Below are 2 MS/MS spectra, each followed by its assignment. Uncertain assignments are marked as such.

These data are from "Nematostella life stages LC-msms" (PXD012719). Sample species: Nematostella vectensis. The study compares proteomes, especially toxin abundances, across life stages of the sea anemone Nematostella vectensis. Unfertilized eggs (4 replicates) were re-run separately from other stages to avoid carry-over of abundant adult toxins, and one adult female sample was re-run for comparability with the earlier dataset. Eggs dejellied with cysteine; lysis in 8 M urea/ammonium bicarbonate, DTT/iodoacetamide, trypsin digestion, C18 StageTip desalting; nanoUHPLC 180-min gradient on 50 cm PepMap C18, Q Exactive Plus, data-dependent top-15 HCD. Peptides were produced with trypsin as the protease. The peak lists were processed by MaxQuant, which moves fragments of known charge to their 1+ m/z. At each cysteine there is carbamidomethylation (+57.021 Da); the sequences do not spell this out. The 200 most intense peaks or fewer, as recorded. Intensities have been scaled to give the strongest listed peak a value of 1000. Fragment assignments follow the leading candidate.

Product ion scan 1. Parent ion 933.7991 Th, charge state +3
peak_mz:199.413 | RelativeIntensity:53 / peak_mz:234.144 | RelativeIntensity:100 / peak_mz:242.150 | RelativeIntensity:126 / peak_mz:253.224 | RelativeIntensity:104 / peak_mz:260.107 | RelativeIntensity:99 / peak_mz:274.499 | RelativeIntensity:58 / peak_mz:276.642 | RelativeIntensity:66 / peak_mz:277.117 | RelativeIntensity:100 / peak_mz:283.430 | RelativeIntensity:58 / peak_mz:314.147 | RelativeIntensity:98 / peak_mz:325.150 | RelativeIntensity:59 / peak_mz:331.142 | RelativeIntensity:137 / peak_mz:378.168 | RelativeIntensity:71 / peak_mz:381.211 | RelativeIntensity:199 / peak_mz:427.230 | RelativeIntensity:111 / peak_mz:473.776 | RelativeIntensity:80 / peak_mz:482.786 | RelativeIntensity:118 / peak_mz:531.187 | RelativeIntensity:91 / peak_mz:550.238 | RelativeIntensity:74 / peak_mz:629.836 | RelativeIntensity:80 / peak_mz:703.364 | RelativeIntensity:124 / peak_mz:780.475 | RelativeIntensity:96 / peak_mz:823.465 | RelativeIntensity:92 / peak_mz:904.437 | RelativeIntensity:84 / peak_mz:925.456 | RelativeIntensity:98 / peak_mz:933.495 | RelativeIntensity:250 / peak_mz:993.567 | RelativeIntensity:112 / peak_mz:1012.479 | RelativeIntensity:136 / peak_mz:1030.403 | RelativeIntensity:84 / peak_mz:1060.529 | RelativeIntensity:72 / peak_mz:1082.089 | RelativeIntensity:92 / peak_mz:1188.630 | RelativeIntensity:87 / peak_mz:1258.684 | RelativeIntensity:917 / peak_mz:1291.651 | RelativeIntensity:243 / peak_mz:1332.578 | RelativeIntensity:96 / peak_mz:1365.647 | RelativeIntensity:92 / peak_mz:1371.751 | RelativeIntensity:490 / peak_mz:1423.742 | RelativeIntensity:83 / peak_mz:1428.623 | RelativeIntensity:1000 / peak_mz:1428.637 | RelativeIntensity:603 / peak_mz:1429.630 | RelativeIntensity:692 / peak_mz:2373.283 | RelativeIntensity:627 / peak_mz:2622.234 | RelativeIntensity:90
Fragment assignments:
y12 1428.623
b11 1258.684
y12 iso1 1429.630
b12 1371.751
y3 381.211
b9-H2O^2+ 482.786
y2 234.144
internal FE 277.117
b7 780.475
internal PGCTD 531.187
b11^2+ 629.836
Candidate: SIRPQVVTTFELPGCTDMWTVFSK
Confidence: possible, 60%
Neutral mass: 2798.375 Da

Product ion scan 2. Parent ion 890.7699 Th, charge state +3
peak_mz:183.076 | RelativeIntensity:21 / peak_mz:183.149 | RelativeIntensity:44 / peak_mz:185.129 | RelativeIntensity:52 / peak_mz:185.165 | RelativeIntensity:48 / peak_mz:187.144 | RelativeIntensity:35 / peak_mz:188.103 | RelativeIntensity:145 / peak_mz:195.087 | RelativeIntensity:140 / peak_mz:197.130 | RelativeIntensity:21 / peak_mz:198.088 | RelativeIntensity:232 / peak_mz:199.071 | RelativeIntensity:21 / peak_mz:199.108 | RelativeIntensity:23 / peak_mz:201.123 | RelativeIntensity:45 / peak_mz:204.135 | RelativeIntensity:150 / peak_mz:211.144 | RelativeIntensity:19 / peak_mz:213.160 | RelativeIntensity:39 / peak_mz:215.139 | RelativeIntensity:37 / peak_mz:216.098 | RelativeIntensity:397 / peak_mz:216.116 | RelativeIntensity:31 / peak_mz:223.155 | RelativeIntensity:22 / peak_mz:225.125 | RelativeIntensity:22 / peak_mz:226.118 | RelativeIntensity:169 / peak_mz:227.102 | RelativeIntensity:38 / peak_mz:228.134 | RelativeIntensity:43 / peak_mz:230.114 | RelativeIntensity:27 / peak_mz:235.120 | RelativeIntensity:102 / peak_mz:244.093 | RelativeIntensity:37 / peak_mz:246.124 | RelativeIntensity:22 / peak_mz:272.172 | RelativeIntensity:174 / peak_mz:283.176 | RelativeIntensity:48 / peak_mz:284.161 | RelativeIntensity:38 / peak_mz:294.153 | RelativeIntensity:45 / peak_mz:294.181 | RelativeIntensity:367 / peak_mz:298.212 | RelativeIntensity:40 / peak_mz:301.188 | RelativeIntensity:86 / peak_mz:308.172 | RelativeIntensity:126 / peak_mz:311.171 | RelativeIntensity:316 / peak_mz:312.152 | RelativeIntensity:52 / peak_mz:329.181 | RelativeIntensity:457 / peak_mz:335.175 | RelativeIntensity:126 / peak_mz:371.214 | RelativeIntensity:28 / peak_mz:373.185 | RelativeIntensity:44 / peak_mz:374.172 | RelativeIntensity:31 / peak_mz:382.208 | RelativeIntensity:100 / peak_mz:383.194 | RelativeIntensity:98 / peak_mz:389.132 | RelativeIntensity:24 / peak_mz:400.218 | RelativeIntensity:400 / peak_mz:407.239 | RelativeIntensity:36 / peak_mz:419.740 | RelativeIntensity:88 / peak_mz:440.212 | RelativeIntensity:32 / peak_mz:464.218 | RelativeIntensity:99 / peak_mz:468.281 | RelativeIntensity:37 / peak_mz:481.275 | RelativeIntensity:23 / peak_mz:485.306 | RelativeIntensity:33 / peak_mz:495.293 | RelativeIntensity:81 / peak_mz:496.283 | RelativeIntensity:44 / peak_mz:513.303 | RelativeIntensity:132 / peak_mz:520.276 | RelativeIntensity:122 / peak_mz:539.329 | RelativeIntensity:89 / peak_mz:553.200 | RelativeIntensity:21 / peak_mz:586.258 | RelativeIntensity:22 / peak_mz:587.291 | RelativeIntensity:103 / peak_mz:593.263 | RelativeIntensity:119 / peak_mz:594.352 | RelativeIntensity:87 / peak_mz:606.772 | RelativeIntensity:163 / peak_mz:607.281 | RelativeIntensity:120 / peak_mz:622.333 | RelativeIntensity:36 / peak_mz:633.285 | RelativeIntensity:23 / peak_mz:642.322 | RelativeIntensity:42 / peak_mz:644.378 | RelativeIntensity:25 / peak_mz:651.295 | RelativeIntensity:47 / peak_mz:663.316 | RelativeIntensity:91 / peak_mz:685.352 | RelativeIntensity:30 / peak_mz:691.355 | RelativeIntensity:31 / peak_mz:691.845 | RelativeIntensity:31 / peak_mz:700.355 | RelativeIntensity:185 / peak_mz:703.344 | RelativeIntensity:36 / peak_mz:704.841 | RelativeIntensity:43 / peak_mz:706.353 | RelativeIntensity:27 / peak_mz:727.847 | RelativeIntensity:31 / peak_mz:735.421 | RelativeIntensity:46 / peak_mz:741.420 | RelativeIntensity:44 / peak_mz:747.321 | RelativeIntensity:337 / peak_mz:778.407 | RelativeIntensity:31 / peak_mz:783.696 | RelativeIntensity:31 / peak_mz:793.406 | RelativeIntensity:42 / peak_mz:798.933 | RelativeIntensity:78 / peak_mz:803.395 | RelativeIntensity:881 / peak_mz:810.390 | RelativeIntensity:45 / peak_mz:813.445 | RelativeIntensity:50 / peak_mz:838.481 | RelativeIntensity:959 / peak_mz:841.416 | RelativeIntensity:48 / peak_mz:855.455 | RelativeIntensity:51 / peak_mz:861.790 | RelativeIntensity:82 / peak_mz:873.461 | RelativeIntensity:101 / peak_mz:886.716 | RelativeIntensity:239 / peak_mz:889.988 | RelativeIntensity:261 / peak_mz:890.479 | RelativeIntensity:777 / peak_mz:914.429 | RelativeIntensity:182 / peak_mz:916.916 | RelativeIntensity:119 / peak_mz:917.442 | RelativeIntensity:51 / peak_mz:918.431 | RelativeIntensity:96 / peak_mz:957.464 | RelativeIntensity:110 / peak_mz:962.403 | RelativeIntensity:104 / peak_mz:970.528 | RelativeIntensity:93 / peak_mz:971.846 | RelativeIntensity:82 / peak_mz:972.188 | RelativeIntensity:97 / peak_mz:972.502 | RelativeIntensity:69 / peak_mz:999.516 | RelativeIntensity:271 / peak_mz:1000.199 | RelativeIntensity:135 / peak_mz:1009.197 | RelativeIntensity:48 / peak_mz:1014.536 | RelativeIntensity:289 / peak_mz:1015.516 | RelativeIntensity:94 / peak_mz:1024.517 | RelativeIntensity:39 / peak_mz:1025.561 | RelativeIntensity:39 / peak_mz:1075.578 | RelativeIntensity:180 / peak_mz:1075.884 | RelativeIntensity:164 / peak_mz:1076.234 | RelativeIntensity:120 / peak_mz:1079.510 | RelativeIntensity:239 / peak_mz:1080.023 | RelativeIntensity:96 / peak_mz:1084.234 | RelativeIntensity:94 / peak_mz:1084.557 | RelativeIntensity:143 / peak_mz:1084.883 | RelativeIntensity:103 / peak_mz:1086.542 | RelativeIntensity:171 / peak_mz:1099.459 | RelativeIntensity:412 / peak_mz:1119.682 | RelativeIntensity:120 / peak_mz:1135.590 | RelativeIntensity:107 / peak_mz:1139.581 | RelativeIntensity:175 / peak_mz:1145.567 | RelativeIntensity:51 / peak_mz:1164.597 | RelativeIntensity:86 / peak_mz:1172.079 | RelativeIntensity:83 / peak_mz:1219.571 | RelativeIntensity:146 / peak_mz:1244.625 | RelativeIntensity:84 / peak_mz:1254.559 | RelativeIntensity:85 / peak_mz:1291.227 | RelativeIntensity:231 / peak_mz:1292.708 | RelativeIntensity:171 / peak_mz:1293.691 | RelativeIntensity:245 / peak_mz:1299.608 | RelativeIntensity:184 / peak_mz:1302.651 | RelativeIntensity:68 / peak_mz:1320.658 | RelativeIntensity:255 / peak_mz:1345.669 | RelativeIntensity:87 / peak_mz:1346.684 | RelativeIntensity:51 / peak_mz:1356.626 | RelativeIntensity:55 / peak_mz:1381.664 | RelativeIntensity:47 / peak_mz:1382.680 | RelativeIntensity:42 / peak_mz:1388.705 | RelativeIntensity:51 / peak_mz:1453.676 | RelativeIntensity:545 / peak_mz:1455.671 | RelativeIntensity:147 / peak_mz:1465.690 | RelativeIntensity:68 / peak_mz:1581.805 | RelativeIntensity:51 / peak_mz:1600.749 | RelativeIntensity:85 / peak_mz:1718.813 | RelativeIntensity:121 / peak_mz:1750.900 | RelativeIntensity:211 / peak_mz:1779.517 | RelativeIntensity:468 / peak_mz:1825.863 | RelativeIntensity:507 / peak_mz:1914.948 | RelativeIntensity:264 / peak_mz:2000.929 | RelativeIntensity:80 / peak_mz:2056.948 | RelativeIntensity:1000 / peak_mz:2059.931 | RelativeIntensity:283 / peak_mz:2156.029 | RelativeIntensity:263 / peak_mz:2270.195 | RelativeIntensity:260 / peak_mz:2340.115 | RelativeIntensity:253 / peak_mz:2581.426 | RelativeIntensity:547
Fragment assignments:
y8 838.481
b9 1099.459
y3-NH3 400.218
b10^2+ 606.772
b2 195.087
b16^2+ 916.916
b8 962.403
b11^2+ 663.316
y8^2+ 419.740
y13 1345.669
y12 1244.625
b13-H2O 1465.690
y13 iso1 1346.684
y7 741.420
b12-H2O^2+ 704.841
y7^2+ 371.214
y6 644.378
b5 553.200
Candidate: HGNEDYVFHLLTGYADPPAGVEIR
Confidence: probable, 90%
Neutral mass: 2669.288 Da
Stretches of unproven order: H1-G2, N3-D5, Y6-F8, G13-D16, A19-R24